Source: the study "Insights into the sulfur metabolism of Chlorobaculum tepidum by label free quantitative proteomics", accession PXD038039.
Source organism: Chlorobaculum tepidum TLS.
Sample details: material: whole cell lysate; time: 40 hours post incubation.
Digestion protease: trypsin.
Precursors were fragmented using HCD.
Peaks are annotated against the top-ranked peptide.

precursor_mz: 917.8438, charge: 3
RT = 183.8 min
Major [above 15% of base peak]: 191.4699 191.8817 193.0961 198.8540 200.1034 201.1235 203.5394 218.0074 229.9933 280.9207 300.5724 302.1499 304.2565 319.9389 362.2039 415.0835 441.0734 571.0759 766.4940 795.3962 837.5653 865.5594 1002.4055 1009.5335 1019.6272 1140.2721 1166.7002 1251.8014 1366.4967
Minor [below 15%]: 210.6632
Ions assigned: int(PGF) = 302.1499 | y3 = 362.2039 | b7 = 766.4940 | y7 = 795.3962 | a8 = 837.5653 | b8 = 865.5594 | y9 = 1009.5335 | b10 = 1019.6272 | b11 = 1166.7002
Likeliest peptide: RIVLGLNVPGFITYAQTIGYNVTNK - strong
Elemental formula: C127H203N33O35
Monoisotopic mass: 2750.5119 Da
Intensity explained: 53%
Cleavages seen: 7 of 24
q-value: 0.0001
Source protein: Chlorosome protein J (csmJ, O68983)
Species: Chlorobaculum tepidum
Measured neutral mass: 2750.510 Da